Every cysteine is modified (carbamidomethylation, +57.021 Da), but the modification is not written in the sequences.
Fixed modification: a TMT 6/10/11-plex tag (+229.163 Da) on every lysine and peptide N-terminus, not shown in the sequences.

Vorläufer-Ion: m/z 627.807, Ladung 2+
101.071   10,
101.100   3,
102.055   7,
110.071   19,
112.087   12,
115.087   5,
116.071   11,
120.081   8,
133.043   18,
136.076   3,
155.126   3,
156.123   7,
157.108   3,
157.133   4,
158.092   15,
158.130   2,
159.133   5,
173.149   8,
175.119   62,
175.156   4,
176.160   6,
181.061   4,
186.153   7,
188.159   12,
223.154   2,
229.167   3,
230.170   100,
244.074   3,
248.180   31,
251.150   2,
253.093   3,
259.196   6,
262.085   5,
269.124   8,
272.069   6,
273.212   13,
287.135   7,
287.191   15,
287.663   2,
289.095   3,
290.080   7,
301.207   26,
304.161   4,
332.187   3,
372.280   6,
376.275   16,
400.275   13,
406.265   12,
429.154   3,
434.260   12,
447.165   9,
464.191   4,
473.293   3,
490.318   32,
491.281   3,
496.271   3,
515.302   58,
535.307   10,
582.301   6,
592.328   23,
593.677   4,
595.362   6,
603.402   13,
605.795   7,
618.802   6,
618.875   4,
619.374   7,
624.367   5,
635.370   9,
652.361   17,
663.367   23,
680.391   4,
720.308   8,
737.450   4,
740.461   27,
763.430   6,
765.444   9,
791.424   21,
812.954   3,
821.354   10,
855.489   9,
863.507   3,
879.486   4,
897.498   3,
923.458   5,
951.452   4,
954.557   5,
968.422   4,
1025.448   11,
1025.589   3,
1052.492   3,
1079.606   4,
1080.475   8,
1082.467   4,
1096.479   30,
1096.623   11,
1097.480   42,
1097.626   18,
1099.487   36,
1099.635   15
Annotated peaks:
| m/z | ion |
|---|---|
| 175.119 | y1 |
| 304.161 | y2 |
| 464.191 | y3 |
| 720.308 | y6 |
| 821.354 | y7 |
| 968.422 | y8 |
| 287.191 | b1 |
| 434.260 | b2 |
| 535.307 | b3 |
| 592.328 | b4 |
| 663.367 | b5 |
| 791.424 | b6 |
| 951.452 | b7 |
| 157.108 | y1-H2O |
| 158.092 | y1-NH3 |
| 287.135 | y2-NH3 |
| 447.165 | y3-NH3 |
| 259.196 | a1 |
| 406.265 | a2 |
| 635.370 | a5 |
| 763.430 | a6 |
| 923.458 | a7 |
| 618.802 | p-H2O^2 |
| 101.071 | Imm-Q |
| 102.055 | Imm-E |
| 112.087 | Imm-R-NH3 |
| 120.081 | Imm-F |
| 133.043 | Imm-C(cam) |
| 230.170 | cleaved tag |
Top hit: GFTGAQCER
ID confidence: confident
Calculated monoisotopic mass: 1253.6026 Da
Intensity explained: 39%
Cleavages seen: 8 of 8
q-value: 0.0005
Protein match: Fibrillin-1 (FBN1, A0A669B268)
Residues: 178-186
Protein's organism: Oreochromis niloticus
Order taken from the database: none

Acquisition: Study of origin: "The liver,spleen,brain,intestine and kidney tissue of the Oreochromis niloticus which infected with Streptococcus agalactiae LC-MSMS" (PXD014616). Species sampled: Oreochromis niloticus niloticus. Nile tilapia were infected with a virulent Streptococcus agalactiae strain (HN016) or its attenuated passage-derived strain (YM001), alongside uninfected controls, to study how the pathogen causes acute meningitis. Host tissues were analysed by TMT-labelled quantitative proteomics with high-pH peptide fractionation. Digestion protease: trypsin. Spectra from Q Exactive, fragmentation method HCD.